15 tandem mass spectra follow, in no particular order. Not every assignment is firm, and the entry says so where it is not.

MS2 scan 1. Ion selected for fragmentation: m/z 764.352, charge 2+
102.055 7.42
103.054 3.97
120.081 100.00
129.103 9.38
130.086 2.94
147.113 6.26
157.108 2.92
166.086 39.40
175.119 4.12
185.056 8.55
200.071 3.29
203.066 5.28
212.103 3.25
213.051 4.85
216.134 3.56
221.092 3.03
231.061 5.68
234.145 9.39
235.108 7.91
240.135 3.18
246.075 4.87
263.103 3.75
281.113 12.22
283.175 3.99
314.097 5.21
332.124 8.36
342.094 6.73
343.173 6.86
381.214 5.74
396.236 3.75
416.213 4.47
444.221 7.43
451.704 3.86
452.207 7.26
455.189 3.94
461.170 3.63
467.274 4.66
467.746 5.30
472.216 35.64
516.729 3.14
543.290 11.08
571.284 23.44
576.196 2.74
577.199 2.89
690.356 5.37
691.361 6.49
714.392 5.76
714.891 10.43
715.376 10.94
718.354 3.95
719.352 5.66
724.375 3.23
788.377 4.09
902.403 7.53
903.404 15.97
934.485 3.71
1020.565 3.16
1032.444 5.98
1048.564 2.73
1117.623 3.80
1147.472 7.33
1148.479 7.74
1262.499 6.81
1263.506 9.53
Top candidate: no reliable match

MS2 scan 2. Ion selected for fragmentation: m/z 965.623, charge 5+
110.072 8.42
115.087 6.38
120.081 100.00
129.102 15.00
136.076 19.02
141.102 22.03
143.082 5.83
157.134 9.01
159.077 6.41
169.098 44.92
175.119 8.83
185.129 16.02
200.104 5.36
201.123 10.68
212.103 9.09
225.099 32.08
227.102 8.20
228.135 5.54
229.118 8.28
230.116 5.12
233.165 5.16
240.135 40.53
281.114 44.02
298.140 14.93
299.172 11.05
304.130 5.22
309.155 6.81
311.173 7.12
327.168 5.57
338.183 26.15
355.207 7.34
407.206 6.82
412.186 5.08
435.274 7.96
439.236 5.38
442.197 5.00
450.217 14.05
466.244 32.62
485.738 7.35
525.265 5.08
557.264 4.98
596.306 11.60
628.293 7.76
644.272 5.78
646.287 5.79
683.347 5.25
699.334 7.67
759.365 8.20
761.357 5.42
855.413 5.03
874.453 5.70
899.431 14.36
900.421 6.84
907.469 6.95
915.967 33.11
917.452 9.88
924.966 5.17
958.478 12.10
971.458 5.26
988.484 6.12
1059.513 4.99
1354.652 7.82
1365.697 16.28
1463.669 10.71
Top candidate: no peptide assigned

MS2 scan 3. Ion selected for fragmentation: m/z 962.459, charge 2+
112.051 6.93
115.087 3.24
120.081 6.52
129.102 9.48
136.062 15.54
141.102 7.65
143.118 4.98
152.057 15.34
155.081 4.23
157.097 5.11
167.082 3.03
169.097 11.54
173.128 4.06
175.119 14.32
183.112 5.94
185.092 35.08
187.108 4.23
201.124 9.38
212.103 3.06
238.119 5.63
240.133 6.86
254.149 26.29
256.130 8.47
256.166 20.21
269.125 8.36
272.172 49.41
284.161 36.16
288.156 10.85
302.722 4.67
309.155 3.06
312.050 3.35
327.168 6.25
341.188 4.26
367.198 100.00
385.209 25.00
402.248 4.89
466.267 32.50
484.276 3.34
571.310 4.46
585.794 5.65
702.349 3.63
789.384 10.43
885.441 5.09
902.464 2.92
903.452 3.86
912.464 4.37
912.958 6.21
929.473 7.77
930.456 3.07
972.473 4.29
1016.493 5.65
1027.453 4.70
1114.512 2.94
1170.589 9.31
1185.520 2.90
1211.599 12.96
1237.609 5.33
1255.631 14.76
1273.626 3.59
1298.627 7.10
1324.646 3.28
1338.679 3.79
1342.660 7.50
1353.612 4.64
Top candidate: (+42.01)-AAVTVSPAASPTSTTTS(+79.97)PR
Match confidence: 90%
Elemental formula: C77H131N22O33P | Backbone bonds with an ion: 9 of 18
Interpreted peaks:
141.102	int(PA-CO)
157.097	a2
167.082	b2-H2O
169.097	int(PA)
173.128	int(VT-CO)
175.119	y1
183.112	int(VT-H2O)
185.092	b2
187.108	int(VS)
201.124	int(VT)
238.119	int(SPA-H2O)
240.133	int(PAA)
256.130	int(SPA)
256.166	a3
272.172	y2
284.161	b3
288.156	int(TVS)
327.168	int(SPAA)
367.198	b4-H2O
385.209	b4
466.267	b5-H2O
484.276	b5
571.310	b6
929.473	y9-H3PO4
1016.493	y10-H3PO4
1027.453	y9
1185.520	y11
1255.631	y13-H3PO4
1342.660	y14-H3PO4
1353.612	y13

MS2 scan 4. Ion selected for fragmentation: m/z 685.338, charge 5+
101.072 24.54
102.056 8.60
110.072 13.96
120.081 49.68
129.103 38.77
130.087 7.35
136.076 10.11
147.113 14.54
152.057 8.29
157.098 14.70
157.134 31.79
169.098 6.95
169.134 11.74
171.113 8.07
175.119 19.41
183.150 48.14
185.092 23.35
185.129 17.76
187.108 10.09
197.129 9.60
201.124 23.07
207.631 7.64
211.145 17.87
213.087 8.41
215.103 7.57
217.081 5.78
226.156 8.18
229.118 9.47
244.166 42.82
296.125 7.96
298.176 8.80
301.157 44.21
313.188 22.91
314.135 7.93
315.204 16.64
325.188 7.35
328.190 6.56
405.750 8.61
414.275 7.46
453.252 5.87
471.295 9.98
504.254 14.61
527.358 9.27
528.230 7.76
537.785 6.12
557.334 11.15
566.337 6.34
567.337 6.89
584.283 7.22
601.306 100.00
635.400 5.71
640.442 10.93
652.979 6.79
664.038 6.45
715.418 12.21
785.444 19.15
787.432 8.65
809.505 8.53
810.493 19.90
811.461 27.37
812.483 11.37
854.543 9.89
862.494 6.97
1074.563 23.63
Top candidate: AIQFGFDES(+79.97)PAITHSTPHAAGSVPIPIPGSNAR
Match confidence: 35%
Other contenders: AIQFGFDESPAITHST(+79.97)PHAAGSVPIPIPGSNAR (10%); AIQFGFDESPAITHSTPHAAGS(+79.97)VPIPIPGSNAR (5%); AIQFGFDESPAITHS(+79.97)TPHAAGSVPIPIPGSNAR (5%)
The peaks do not settle the modification site.
Interpreted peaks (top candidate):
101.072	imm(Q)
102.056	imm(E)
110.072	imm(H)
120.081	imm(F)
157.134	a2
175.119	y1
185.129	b2
301.157	y6^2
313.188	b3
504.254	y5
584.283	y6-NH3
601.306	y6

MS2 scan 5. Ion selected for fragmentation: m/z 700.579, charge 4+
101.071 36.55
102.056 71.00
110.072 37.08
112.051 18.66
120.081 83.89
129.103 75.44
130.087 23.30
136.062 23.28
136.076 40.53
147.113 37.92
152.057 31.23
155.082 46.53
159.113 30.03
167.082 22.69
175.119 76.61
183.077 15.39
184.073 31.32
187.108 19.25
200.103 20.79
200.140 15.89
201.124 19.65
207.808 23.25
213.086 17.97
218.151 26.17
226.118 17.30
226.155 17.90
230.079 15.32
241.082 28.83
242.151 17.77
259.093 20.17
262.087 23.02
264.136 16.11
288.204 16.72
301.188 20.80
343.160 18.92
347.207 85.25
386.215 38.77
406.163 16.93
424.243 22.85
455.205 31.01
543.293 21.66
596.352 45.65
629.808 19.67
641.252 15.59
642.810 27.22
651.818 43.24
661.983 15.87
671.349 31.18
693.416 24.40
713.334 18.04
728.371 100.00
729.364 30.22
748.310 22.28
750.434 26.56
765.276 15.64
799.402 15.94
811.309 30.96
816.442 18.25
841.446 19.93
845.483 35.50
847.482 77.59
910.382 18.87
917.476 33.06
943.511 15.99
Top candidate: RASSS(+79.97)ANGVM(+15.99)NINDLEAQGTDLQIAK
Match confidence: 25%
Other contenders: RASS(+79.97)SANGVM(+15.99)NINDLEAQGTDLQIAK (20%); RAS(+79.97)SSANGVM(+15.99)NINDLEAQGTDLQIAK (15%)
The peaks do not settle the modification site.
Interpreted peaks (top candidate):
101.071	imm(Q)
102.056	imm(E)
129.103	y1-H2O
130.087	y1-NH3
147.113	y1
200.140	y2-H2O
201.124	y2-NH3
218.151	y2
386.215	y7-NH3^2
406.163	b8^2
713.334	b8-H3PO4
748.310	b14-H2O^2
811.309	b8
845.483	y8
910.382	b9

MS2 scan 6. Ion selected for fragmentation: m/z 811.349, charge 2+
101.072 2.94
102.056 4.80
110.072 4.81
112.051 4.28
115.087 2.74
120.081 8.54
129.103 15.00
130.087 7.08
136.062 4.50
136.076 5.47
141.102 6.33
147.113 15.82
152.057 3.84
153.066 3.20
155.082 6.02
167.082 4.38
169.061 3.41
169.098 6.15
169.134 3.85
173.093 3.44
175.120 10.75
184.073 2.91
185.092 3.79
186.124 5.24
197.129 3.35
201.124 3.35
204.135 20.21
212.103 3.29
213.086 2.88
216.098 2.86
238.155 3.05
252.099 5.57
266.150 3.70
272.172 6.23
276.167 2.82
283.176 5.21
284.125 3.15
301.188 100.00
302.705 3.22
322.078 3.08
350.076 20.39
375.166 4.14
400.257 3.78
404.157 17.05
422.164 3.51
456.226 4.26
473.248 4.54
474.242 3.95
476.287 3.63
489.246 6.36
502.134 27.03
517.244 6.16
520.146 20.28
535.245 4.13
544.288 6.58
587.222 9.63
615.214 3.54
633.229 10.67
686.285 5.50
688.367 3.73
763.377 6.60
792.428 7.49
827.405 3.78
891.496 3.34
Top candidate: (-17.03)-QGT(+79.97)ST(+79.97)LVGTFSVPGK
Match confidence: 55%
Other contenders: (-17.03)-QGT(+79.97)S(+79.97)TLVGTFSVPGK (35%); (-17.03)-QGTS(+79.97)T(+79.97)LVGTFSVPGK (10%)
The peaks do not settle the modification site.
Interpreted peaks (top candidate):
101.072	imm(Q)
120.081	imm(F)
129.103	y1-H2O
130.087	y1-NH3
147.113	y1
155.082	int(PG)
169.061	b2
169.134	int(VP-CO)
186.124	y2-H2O
197.129	int(VP)
204.135	y2
252.099	b3-H3PO4
283.176	y3-H2O
301.188	y3
322.078	a3
350.076	b3
400.257	y4
520.146	b5-H3PO4
633.229	b6-H3PO4
792.428	y8
891.496	y9

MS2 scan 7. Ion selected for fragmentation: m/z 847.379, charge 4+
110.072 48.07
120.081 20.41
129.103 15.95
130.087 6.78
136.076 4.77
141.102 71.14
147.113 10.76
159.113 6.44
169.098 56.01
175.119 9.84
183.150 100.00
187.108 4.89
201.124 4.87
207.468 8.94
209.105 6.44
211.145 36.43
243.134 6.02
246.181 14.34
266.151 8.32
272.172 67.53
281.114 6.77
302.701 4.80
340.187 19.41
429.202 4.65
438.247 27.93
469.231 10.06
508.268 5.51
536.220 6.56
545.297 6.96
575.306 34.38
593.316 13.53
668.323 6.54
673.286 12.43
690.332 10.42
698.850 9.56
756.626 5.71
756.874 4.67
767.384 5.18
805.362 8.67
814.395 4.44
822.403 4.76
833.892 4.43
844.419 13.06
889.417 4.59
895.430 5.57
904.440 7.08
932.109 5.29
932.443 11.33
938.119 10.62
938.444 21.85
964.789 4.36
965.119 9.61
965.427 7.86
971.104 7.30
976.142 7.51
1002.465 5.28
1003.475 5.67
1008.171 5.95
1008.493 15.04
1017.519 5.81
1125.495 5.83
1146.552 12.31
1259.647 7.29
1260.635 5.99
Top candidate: PAPIEEGSNTPGRQS(+79.97)PGHHIELVDDHPS(+79.97)PR
Match confidence: 50%
Other contenders: PAPIEEGSNT(+79.97)PGRQSPGHHIELVDDHPS(+79.97)PR (40%); PAPIEEGS(+79.97)NTPGRQSPGHHIELVDDHPS(+79.97)PR (5%)
The peaks do not settle the modification site.
Interpreted peaks (top candidate):
110.072	imm(H)
141.102	a2
169.098	b2
175.119	y1
183.150	int(PI-CO)
211.145	int(PI)
243.134	int(IE)
266.151	b3
272.172	y2
340.187	int(PIE)
429.202	int(IEEG)
438.247	y4-H3PO4
469.231	int(PIEE)
508.268	b5
536.220	y4
575.306	y5-H3PO4
673.286	y5
690.332	y6-H3PO4
698.850	y12-H3PO4^2
767.384	y13-H3PO4^2
805.362	y7-H3PO4
844.419	y15-H3PO4^2
895.430	b9
904.440	y8-H3PO4
1017.519	y9-H3PO4
1146.552	y10-H3PO4
1259.647	y11-H3PO4

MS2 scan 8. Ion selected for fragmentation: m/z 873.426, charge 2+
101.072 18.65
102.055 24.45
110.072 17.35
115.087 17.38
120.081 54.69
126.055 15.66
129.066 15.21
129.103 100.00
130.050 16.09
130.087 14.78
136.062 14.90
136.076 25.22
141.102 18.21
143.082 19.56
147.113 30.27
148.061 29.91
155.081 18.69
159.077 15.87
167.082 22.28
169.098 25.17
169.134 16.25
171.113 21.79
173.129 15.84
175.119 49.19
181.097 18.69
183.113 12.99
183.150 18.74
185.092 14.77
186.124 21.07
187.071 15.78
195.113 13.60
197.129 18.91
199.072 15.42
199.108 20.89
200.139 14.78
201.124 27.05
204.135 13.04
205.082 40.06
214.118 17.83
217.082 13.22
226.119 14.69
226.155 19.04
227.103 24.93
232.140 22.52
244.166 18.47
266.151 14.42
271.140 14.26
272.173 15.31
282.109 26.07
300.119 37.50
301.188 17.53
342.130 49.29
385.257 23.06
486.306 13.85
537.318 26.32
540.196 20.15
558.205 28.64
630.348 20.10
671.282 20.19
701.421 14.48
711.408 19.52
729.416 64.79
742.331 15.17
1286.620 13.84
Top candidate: KTDLTAVPEDSELAAGE
Match confidence: 90%
Elemental formula: C73H120N18O31 | Backbone bonds with an ion: 5 of 16
Interpreted peaks:
102.055	imm(E)
130.050	y1-H2O
148.061	y1
187.071	y2-H2O
205.082	y2
630.348	b6
701.421	a7
711.408	b7-H2O
729.416	b7
1286.620	b12

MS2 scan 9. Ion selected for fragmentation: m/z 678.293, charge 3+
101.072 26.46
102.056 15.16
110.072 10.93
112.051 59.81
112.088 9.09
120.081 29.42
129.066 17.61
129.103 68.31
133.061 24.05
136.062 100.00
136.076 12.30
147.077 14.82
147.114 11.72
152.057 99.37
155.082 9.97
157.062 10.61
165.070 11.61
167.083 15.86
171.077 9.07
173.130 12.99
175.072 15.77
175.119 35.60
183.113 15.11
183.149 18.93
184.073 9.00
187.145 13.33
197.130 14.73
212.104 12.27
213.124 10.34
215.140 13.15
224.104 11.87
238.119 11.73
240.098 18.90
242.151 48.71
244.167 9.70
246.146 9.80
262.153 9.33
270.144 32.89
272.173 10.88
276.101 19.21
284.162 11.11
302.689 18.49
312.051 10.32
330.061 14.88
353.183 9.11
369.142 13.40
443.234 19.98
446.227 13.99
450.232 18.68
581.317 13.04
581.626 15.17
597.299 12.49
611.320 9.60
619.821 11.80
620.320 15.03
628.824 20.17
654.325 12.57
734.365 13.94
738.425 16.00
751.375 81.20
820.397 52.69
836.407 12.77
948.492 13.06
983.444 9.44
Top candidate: SSLTS(+79.97)GSSSIKS(+79.97)PGFSTSR
Match confidence: 40%
Other contenders: SSLT(+79.97)SGSSSIKS(+79.97)PGFSTSR (20%); SSLTSGSS(+79.97)SIKS(+79.97)PGFSTSR (15%); SSLTSGSSS(+79.97)IKS(+79.97)PGFSTSR (10%)
The peaks do not settle the modification site.
Interpreted peaks (top candidate):
112.088	imm(R-NH3)
120.081	imm(F)
147.077	a2
157.062	b2-H2O
175.072	b2
175.119	y1
262.153	y2
270.144	b3-H2O
450.232	y4
597.299	y5
654.325	y6
751.375	y7
820.397	y8-H3PO4
948.492	y9-H3PO4

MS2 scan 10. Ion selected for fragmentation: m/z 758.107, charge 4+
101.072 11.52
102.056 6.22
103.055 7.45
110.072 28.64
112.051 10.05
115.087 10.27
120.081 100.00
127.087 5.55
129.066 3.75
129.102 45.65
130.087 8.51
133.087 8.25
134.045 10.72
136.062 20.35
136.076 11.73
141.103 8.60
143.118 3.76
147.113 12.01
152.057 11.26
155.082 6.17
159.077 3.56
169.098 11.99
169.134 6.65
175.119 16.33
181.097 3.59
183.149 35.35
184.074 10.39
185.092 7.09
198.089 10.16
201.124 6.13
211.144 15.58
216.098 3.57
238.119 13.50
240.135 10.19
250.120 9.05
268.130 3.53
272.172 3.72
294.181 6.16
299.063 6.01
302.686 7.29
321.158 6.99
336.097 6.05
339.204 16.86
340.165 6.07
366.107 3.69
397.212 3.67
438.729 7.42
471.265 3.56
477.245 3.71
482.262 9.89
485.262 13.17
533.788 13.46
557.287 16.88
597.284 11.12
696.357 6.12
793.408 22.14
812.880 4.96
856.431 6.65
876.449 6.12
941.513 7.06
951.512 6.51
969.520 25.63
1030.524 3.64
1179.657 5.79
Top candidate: KLGHSEFGLPIQSAAPST(+79.97)PGT(+79.97)PVDSTFK
Match confidence: 45%
Other contenders: KLGHSEFGLPIQSAAPS(+79.97)TPGT(+79.97)PVDSTFK (30%); KLGHSEFGLPIQS(+79.97)AAPSTPGT(+79.97)PVDSTFK (10%)
The peaks do not settle the modification site.
Interpreted peaks (top candidate):
101.072	imm(Q)
102.056	imm(E)
110.072	imm(H)
120.081	imm(F)
127.087	int(PG-CO)
129.102	y1-H2O
130.087	y1-NH3
141.103	b3-H2O^2
147.113	y1
155.082	int(PG)
159.077	int(SA)
169.098	int(AP)
183.149	int(LP-CO)
185.092	int(PS)
198.089	int(QS-H2O)
211.144	int(LP)
216.098	int(QS)
240.135	int(AAP)
294.181	y2
336.097	int(T(+79.97)PG)
339.204	int(PIQ)
340.165	y6-NH3^2
366.107	int(PST(+79.97))
397.212	y7^2
438.729	y8-H3PO4^2
482.262	y4
485.262	b9^2
533.788	b10^2
597.284	y5
696.357	y6
793.408	y7
856.431	b8
876.449	y8-H3PO4
951.512	b9-H2O
969.520	b9
1030.524	y10-H3PO4
1179.657	b11

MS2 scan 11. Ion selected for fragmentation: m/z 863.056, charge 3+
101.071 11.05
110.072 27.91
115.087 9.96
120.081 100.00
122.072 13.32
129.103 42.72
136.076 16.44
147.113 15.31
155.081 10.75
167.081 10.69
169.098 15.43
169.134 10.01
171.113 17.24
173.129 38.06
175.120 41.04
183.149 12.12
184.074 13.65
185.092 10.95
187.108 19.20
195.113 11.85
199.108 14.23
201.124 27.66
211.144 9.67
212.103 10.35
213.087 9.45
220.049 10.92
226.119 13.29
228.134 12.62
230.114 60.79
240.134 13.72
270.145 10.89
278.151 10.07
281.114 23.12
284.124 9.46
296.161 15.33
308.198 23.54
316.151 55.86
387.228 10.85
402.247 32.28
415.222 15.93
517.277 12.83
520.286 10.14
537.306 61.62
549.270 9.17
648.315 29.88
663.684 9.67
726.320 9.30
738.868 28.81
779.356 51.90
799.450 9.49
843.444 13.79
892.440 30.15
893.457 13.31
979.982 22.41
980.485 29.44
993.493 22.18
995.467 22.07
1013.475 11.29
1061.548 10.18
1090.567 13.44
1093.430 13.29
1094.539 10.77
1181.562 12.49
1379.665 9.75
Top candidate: SIS(+79.97)PSHTGYTPPTSTTLMMDNLR
Match confidence: 65%
Other contenders: SISPS(+79.97)HTGYTPPTSTTLMMDNLR (10%); SISPSHTGYT(+79.97)PPTSTTLMMDNLR (10%); SISPSHT(+79.97)GYTPPTSTTLMMDNLR (10%)
The peaks do not settle the modification site.
Interpreted peaks (top candidate):
110.072	imm(H)
136.076	imm(Y)
173.129	a2
175.120	y1
201.124	b2
270.145	b3-H3PO4
278.151	int(TPP-H2O)
296.161	int(TPP)
316.151	y5-NH3^2
402.247	y3
517.277	y4
648.315	y5
738.868	y13^2
779.356	y6
892.440	y7
993.493	y8
1013.475	b10-H3PO4
1093.430	b10-H2O
1094.539	y9
1181.562	y10
1379.665	y12

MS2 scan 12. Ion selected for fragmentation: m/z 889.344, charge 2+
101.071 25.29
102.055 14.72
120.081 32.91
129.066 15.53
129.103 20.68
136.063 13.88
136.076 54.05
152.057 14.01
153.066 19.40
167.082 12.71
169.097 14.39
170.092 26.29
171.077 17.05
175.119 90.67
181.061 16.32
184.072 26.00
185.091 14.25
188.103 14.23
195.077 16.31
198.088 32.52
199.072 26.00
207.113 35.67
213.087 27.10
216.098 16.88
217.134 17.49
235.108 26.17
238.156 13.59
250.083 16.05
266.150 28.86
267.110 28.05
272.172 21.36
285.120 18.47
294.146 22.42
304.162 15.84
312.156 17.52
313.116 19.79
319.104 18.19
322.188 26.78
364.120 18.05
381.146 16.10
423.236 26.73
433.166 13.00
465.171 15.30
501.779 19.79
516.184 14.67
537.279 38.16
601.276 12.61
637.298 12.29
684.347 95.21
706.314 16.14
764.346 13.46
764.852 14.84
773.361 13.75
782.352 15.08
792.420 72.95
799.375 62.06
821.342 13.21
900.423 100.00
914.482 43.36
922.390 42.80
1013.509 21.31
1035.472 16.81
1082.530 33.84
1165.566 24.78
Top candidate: QSS(+79.97)NTS(+79.97)LTDFNTFR
Match confidence: 65%
Other contenders: QSSNT(+79.97)S(+79.97)LTDFNTFR (30%)
The peaks do not settle the modification site.
Interpreted peaks (top candidate):
101.071	a1
120.081	imm(F)
175.119	y1
188.103	a2
198.088	b2-H2O
199.072	b2-NH3
216.098	b2
285.120	b3-H3PO4
322.188	y2
423.236	y3
537.279	y4
684.347	y5
782.352	y6-NH3
799.375	y6
900.423	y7
1013.509	y8
1082.530	y9-H3PO4

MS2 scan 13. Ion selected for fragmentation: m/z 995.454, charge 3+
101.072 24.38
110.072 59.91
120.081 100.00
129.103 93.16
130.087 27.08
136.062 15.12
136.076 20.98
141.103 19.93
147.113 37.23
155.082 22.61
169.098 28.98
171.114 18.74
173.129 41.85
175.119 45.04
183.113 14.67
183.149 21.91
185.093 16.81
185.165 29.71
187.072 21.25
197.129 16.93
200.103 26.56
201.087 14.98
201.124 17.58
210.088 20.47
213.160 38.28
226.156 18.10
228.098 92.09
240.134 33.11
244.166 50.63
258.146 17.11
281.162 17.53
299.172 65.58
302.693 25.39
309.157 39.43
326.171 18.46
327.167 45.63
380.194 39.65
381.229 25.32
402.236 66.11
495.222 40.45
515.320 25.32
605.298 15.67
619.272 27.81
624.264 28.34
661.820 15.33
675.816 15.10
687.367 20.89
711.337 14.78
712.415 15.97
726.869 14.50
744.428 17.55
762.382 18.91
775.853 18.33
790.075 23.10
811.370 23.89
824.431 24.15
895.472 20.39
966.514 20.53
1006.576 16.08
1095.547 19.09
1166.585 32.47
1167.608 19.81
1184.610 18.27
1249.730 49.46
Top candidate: (+42.01)-S(+79.97)VKEHHS(+79.97)TVGAIAEAVAEAAHGDLPGTK
Match confidence: 55%
Other contenders: (+42.01)-S(+79.97)VKEHHST(+79.97)VGAIAEAVAEAAHGDLPGTK (25%); (+42.01)-SVKEHHS(+79.97)T(+79.97)VGAIAEAVAEAAHGDLPGTK (15%)
The peaks do not settle the modification site.
Interpreted peaks (top candidate):
110.072	imm(H)
129.103	y1-H2O
130.087	y1-NH3
147.113	y1
210.088	b3-H2O^2
240.134	int(TVG-H2O)
258.146	int(TVG)
326.171	int(DLP)
402.236	y4
515.320	y5
605.298	b5-H3PO4
619.272	b11-H3PO4^2
675.816	b12-H3PO4^2
687.367	y7
711.337	b13-H3PO4^2
775.853	b14-H3PO4^2
811.370	b15-H3PO4^2
824.431	y8
895.472	y9
966.514	y10
1095.547	y11
1166.585	y12

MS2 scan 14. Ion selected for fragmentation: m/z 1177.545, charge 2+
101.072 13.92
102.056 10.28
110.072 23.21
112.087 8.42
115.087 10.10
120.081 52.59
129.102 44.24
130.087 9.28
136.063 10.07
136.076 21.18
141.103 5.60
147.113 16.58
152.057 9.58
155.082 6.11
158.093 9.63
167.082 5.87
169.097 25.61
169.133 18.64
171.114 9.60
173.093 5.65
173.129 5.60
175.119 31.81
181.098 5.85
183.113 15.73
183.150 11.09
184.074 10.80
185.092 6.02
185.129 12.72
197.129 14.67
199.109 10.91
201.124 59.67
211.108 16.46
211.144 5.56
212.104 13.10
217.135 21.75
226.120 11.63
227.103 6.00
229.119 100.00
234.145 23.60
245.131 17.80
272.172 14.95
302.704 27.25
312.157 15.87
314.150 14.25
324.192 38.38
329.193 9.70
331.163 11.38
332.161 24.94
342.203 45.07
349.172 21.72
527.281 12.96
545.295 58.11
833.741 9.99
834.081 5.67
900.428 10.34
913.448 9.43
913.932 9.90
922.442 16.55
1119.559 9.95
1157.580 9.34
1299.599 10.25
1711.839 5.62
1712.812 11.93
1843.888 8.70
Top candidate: EVLAPFSMSHTNGRTT(+79.97)PVDSK
Match confidence: 70%
Other contenders: EVLAPFSMSHTNGRT(+79.97)TPVDSK (10%); EVLAPFSMSHT(+79.97)NGRTTPVDSK (5%)
The peaks do not settle the modification site.
Interpreted peaks (top candidate):
102.056	a1
110.072	imm(H)
112.087	imm(R-NH3)
120.081	imm(F)
129.102	y1-H2O
130.087	y1-NH3
141.103	int(AP-CO)
147.113	y1
169.097	int(AP)
169.133	int(PV-CO)
185.129	int(LA)
197.129	int(PV)
201.124	a2
211.108	b2-H2O
217.135	int(PF-CO)
229.119	b2
234.145	y2
245.131	int(PF)
312.157	int(PVD)
314.150	int(PFS-H2O)
324.192	b3-H2O
331.163	y3-H2O
332.161	int(PFS)
342.203	b3
349.172	y3
527.281	y5-H2O
545.295	y5
922.442	y17-H3PO4^2
1711.839	b16-H3PO4
1843.888	y17-H3PO4

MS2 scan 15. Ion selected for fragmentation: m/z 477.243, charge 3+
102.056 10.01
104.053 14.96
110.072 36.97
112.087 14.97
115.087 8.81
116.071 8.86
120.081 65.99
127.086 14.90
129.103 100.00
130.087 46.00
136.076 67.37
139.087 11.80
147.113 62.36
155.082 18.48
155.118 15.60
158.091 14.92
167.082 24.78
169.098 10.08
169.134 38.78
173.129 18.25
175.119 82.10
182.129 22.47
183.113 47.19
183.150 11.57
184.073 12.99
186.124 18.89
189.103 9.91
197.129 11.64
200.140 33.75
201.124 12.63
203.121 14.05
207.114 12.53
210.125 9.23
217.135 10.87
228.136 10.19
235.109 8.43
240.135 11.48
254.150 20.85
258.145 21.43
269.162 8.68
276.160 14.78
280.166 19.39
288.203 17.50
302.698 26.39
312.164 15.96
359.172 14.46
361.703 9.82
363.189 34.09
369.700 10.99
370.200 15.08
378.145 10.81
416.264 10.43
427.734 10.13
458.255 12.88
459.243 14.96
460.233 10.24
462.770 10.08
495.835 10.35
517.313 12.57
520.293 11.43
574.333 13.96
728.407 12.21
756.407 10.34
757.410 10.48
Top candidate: QVPGPLS(+79.97)PGTAGLR
Match confidence: 90%
Elemental formula: C59H101N18O21P | Backbone bonds with an ion: 6 of 13
Interpreted peaks:
112.087	imm(R-NH3)
158.091	y1-NH3
175.119	y1
200.140	a2
210.125	b2-H2O
228.136	b2
288.203	y2
416.264	y4
517.313	y5
574.333	y6

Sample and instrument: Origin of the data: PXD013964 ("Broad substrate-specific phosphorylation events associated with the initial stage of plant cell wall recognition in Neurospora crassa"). Sample source (organism): Neurospora crassa. The protein sample was treated with trypsin for digestion. The peptides were measured on Q Exactive.